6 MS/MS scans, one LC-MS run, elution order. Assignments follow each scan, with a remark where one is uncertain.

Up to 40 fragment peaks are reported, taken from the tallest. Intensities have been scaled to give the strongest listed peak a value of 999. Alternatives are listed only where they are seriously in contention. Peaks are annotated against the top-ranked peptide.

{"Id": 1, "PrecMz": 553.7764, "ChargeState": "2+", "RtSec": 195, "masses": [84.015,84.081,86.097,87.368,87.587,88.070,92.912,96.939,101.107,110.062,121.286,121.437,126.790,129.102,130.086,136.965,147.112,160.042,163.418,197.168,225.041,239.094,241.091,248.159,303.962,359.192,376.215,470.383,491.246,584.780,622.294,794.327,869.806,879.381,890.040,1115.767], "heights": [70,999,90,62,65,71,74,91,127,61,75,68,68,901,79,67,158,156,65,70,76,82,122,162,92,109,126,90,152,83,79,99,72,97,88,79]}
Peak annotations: y1 at 147.112, y2 at 248.159, y3 at 376.215, y4 at 491.246, y5 at 622.294, y7 at 879.381, y1-H2O at 129.102, y1-NH3 at 130.086, y3-NH3 at 359.192, a1 at 101.107, immonium K-NH3 at 84.081
Best match: KVEQMN(deam)QTK
Confidence in the match: 98%
Calculated mass: 1105.5438 Da | Measured neutral mass: 1105.538 Da | Order taken from the database: K1-V2, E3-Q4

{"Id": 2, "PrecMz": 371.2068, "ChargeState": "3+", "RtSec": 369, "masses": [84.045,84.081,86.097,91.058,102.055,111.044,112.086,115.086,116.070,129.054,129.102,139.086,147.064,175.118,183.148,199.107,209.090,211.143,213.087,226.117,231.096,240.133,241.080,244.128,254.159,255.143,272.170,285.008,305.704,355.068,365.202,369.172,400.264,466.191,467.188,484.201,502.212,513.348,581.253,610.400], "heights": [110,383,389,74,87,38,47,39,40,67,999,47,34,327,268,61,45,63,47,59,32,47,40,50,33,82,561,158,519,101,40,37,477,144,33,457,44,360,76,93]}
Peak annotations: y1 at 175.118, y2 at 272.170, y3 at 400.264, y4 at 513.348, y5 at 610.400, y5^2 at 305.704, b4 at 502.212, y2-H2O at 254.159, y2-NH3 at 255.143, b2-H2O at 241.080, b3-H2O at 369.172, b4-H2O at 484.201, b5-H2O at 581.253, a1 at 102.055, a2 at 231.096, prec-H2O^3 at 365.202, int PL-CO at 183.148, int PL at 211.143, int DP at 213.087, int KD at 244.128, immonium E-H2O at 84.045, immonium K-NH3 at 84.081, immonium L/I at 86.097, immonium R-NH3 at 112.086
Best match: EEKDPLKPR
Confidence in the match: 99%
Calculated mass: 1110.6033 Da | Measured neutral mass: 1110.599 Da | Order taken from the database: E1-D4

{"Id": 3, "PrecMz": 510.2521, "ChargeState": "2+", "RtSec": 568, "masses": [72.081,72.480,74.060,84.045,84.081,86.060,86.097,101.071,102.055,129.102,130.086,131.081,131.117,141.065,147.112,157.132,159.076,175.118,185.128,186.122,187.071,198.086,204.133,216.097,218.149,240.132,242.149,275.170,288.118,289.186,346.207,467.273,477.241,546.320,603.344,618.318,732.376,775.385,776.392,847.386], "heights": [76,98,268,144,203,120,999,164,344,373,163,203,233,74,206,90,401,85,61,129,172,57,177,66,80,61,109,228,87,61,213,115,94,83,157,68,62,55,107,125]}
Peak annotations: none
Best match: no peptide assigned
Measured neutral mass: 1018.490 Da

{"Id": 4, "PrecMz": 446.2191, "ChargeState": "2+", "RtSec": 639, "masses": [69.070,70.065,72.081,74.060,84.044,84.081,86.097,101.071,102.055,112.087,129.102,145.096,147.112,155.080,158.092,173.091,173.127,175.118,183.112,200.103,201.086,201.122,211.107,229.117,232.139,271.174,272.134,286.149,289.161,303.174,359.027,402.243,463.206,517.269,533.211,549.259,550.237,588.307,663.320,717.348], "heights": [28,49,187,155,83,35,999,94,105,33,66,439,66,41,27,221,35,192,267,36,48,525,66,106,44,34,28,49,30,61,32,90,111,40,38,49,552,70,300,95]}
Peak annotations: y1 at 175.118, y2 at 289.161, y3 at 402.243, y4 at 517.269, y5 at 588.307, y6 at 717.348, b2 at 173.091, y1-NH3 at 158.092, y2-NH3 at 272.134, b2-H2O at 155.080, a1 at 74.060, a2 at 145.096, int AE at 201.086, int DL-CO at 201.122, int DL at 229.117, immonium E-H2O at 84.044, immonium L/I at 86.097, immonium E at 102.055, immonium R-NH3 at 112.087
Best match: TAEADLNR selected as M+2
Confidence in the match: 90%
Calculated mass: 888.4301 Da | Measured neutral mass: 890.424 Da (M+2 peak) | Order taken from the database: T1-A2

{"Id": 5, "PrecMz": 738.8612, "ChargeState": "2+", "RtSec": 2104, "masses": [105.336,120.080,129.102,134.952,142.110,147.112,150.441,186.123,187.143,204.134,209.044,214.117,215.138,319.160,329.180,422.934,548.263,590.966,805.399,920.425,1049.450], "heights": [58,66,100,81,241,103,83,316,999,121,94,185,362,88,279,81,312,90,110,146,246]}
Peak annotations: y1 at 147.112, y2 at 204.134, y3 at 319.160, y5 at 548.263, y8 at 805.399, y9 at 920.425, b2 at 215.138, b3 at 329.180, y1-H2O at 129.102, y2-H2O at 186.123, a2 at 187.143, int NV at 214.117
Best match: TINVEDSAVTQDGK
Confidence in the match: 99%
Calculated mass: 1475.7104 Da | Measured neutral mass: 1475.708 Da | Order taken from the database: T1-I2, V4-E5, S7-V9, T10-Q11

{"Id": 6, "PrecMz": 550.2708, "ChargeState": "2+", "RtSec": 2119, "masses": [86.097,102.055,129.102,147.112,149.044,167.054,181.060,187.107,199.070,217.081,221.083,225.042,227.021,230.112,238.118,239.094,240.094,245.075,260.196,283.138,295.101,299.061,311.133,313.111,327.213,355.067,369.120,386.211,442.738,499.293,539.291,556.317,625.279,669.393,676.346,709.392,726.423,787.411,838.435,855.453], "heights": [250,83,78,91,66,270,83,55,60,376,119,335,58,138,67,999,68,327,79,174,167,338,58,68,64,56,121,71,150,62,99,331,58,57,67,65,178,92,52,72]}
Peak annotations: y2 at 230.112, y3 at 386.211, y4 at 499.293, y5 at 556.317, y6 at 669.393, y7 at 726.423, y8 at 855.453, b2 at 245.075, y5-NH3 at 539.291, y7-NH3 at 709.392, y8-NH3 at 838.435, a2 at 217.081, int GIR at 327.213, immonium L/I at 86.097, immonium E at 102.055
Best match: DEEGLGIRPN
Confidence in the match: 99%
Calculated mass: 1098.5306 Da | Measured neutral mass: 1098.527 Da | Order taken from the database: D1-E2, P9-N10

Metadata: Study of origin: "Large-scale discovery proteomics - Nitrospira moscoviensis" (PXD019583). This one is from Nitrospira moscoviensis. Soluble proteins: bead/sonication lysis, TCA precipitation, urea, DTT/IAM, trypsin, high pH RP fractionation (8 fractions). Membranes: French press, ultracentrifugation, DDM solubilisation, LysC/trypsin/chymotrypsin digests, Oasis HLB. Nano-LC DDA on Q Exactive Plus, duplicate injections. Sample conditions: run type: fraction series; strain: M-1; genome: NZ_CP011801.1; material: cells; medium: NOB mineral salts medium with nitrite; setting: membrane bioreactor, steady state; extract: soluble protein fraction, high pH reversed-phase fractionated; fraction: high pH fraction 1. Digestion of the proteins employed trypsin.